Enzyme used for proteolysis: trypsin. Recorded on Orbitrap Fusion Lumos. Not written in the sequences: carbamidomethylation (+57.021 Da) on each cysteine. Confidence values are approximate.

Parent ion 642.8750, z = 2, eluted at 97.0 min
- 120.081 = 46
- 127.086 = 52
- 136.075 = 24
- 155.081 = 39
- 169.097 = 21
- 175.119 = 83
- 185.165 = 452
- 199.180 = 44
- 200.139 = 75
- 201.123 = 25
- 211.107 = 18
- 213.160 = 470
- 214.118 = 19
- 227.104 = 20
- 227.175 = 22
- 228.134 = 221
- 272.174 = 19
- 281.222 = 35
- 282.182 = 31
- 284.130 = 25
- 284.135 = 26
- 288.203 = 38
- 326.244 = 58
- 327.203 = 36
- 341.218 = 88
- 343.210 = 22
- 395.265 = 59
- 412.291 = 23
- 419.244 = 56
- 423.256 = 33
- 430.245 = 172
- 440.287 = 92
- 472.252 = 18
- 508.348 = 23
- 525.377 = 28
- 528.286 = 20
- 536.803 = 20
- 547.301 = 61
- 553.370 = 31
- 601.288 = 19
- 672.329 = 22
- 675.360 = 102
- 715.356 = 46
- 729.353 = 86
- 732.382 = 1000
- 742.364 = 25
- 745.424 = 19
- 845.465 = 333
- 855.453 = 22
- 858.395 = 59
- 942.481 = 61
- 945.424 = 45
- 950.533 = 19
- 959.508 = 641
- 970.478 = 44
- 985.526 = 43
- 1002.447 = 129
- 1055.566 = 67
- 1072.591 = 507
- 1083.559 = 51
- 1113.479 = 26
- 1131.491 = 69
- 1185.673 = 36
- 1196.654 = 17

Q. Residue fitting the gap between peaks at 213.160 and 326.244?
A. The gap amounts to 113.084; the matching residue is leucine or isoleucine (L/I) at residue mass 113.084.

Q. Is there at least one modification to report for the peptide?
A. No modifications to list.

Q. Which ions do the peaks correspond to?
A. 732.38 y6, 959.51 y8, 1072.59 y9, 213.16 b2, 185.17 a2, 845.47 y7, 228.13 int(LN), 675.36 y5, 440.29 b4, 341.22 int(LLN), 175.12 y1, 200.14 int(LN-28), 1055.57 y9-17, 942.48 y8-17, 547.30 y4, 326.24 b3, 419.24 y3, 715.36 y6-17, 199.18 int(LL-28), 288.20 y2, 1185.67 y10, 423.26 b4-17, 553.37 b5, 525.38 a5, 412.29 a4, 227.18 int(LL), 536.80 y9(2+), 528.29 y9-17(2+)

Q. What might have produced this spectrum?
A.
1. VLLNIGQQMLR	near certain

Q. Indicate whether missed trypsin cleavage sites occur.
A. No missed sites.

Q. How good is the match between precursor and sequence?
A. A theoretical m/z of 642.8765 puts the error at -2.3 ppm.

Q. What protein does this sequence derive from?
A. High affinity cationic amino acid transporter 1 (SLC7A1, P30825), residues 5 to 15.